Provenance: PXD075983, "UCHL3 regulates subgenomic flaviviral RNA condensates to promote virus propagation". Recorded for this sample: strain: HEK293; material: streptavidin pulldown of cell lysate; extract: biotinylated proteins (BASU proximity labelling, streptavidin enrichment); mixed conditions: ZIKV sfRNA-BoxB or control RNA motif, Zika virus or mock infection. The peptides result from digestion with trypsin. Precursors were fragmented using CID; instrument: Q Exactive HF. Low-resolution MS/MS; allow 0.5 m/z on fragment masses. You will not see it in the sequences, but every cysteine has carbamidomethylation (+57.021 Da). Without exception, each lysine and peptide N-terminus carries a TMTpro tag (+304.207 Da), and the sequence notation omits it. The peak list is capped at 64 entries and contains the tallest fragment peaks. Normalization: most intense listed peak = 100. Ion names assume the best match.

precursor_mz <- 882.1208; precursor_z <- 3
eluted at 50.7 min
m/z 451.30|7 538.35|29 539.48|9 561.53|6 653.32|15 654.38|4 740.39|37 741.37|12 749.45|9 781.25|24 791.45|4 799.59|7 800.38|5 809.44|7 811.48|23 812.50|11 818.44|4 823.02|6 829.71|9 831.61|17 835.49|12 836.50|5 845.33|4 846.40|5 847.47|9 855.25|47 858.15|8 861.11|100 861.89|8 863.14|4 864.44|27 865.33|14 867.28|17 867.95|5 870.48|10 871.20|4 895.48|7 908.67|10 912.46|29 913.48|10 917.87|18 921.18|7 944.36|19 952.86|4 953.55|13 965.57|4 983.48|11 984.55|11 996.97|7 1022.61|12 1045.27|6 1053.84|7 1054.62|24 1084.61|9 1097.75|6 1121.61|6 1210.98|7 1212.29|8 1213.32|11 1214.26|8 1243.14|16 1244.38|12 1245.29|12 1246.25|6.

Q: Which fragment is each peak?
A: 451.30 is y(1), 538.35 is y(2), 653.32 is y(3), 740.39 is y(4), 811.48 is y(5), 912.46 is y(6), 983.48 is y(7), 1084.61 is y(8), 1121.61 is b(7), 781.25 is b(11)²⁺, 831.61 is b(12)²⁺, 867.28 is b(13)²⁺, 917.87 is b(14)²⁺, 952.86 is b(15)²⁺, 895.48 is y(6)-NH3, 965.57 is y(7)-H2O, 861.11 is y(14)-H2O²⁺, 908.67 is b(14)-H2O²⁺, 791.45 is a(4), 539.48 is y(2) isotope, 654.38 is y(3) isotope, 741.37 is y(4) isotope, 812.50 is y(5) isotope

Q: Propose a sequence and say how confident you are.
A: {"M[+15.9949]RPNSNTPVNETATASDSK": "99%"}

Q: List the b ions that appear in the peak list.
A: b7, b11, b12, b13, b14 and b15.

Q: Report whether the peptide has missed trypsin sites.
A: It has none.

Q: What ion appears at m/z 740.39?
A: m/z 740.39 is assigned as y(4), that is, the last 4 residues (SDSK), charge 1+.

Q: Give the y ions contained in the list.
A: y1, y2, y3, y4, y5, y6, y7 and y8.